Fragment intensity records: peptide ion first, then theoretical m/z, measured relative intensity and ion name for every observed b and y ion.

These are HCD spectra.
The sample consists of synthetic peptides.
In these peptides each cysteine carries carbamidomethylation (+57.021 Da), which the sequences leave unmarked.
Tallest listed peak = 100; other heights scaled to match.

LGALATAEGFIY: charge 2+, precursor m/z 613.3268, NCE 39
<peaks>
mz[171.113] = 16 (b2+);
mz[182.081] = 100 (y1+);
mz[242.150] = 27 (b3+);
mz[295.165] = 15 (y2+);
mz[355.234] = 5 (b4+);
mz[527.319] = 5 (b6+);
mz[598.356] = 4 (b7+);
mz[784.420] = 7 (b9+);
mz[800.383] = 5 (y7+)
</peaks>

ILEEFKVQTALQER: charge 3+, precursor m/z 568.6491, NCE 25
<peaks>
mz[175.119] = 1 (y1+);
mz[216.614] = 1 (y3++);
mz[227.175] = 24 (b2+);
mz[273.156] = 1 (y4++);
mz[304.162] = 1 (y2+);
mz[308.674] = 1 (y5++);
mz[356.218] = 3 (b3+);
mz[359.198] = 1 (y6++);
mz[423.227] = 1 (y7++);
mz[432.220] = 3 (y3+);
mz[472.762] = 1 (y8++);
mz[485.261] = 1 (b4+);
mz[494.279] = 1 (b8++);
mz[536.809] = 4 (y9++);
mz[544.803] = 1 (b9++);
mz[545.304] = 5 (y4+);
mz[580.322] = 1 (b10++);
mz[610.343] = 12 (y10++);
mz[616.341] = 4 (y5+);
mz[632.329] = 1 (b5+);
mz[636.864] = 1 (b11++);
mz[674.865] = 15 (y11++);
mz[717.389] = 6 (y6+);
mz[739.386] = 100 (y12++);
mz[760.424] = 1 (b6+);
mz[795.928] = 29 (y13++);
mz[845.448] = 6 (y7+);
mz[859.492] = 1 (b7+);
mz[944.516] = 5 (y8+);
mz[987.551] = 1 (b8+);
mz[1072.611] = 1 (y9+);
mz[1088.599] = 1 (b9+);
mz[1159.636] = 1 (b10+);
mz[1219.679] = 1 (y10+)
</peaks>

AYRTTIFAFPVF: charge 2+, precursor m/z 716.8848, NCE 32
<peaks>
mz[166.086] = 24 (y1+);
mz[235.108] = 3 (b2+);
mz[265.155] = 19 (y2+);
mz[362.207] = 70 (y3+);
mz[391.209] = 5 (b3+);
mz[427.232] = 6 (b7++);
mz[462.751] = 7 (b8++);
mz[492.257] = 1 (b4+);
mz[509.276] = 10 (y4+);
mz[584.811] = 2 (b10++);
mz[593.304] = 4 (b5+);
mz[634.345] = 2 (b11++);
mz[706.388] = 11 (b6+);
mz[853.457] = 22 (b7+);
mz[924.494] = 81 (b8+);
mz[1071.562] = 100 (b9+);
mz[1168.615] = 1 (b10+);
mz[1267.683] = 2 (b11+)
</peaks>

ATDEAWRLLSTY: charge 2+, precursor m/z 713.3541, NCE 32
<peaks>
mz[173.092] = 32 (b2+);
mz[182.081] = 75 (y1+);
mz[283.129] = 71 (y2+);
mz[288.119] = 14 (b3+);
mz[370.161] = 14 (y3+);
mz[415.693] = 17 (b7++);
mz[417.162] = 23 (b4+);
mz[472.235] = 6 (b8++);
mz[488.199] = 12 (b5+);
mz[528.777] = 2 (b9++);
mz[674.278] = 5 (b6+);
mz[752.430] = 44 (y6+);
mz[830.379] = 50 (b7+);
mz[938.509] = 86 (y7+);
mz[943.463] = 57 (b8+);
mz[1009.547] = 69 (y8+);
mz[1056.547] = 100 (b9+);
mz[1138.589] = 34 (y9+);
mz[1143.579] = 49 (b10+);
mz[1244.627] = 15 (b11+);
mz[1253.616] = 66 (y10+);
mz[1354.664] = 3 (y11+)
</peaks>